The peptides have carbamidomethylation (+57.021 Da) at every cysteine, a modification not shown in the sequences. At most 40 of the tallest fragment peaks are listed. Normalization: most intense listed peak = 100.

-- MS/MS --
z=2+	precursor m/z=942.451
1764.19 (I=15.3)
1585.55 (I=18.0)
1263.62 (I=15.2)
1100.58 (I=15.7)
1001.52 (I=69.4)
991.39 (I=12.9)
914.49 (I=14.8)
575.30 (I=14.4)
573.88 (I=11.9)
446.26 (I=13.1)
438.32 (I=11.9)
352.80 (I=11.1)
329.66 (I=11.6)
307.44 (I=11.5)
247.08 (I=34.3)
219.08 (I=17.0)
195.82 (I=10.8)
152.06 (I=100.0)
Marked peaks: 446.26 (y4), 575.30 (y5), 914.49 (y8), 1001.52 (y9), 1100.58 (y10), 247.08 (b2), 219.08 (a2)
Top candidate: DMVTSSYVSPELEALDK, 90%
PTMs: none | Formula: C81H130N18O31S | Calculated monoisotopic mass: 1882.8870 Da | Intensity explained: 44% | Bond coverage: 6 of 16 | Source protein: Saccharopine dehydrogenase (aass-1, U4PFH6) | Taxon: Caenorhabditis elegans | Neutral mass: 1882.887 Da | Residues whose order the peaks leave open: D1-M2, V3-Y7, P10-L12, A14-K17

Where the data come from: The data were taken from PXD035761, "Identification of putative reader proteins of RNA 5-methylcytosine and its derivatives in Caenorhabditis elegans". The sample derives from Caenorhabditis elegans. Sample conditions: material: whole worm lysate, RNA bait pulldown; time: gravid adult; medium: NGM plates with E. coli HB101. The proteins were cleaved with trypsin. The experiment used Q Exactive as its mass spectrometer. Fragment m/z values are singly charged equivalents where a charge could be assigned, and as recorded otherwise.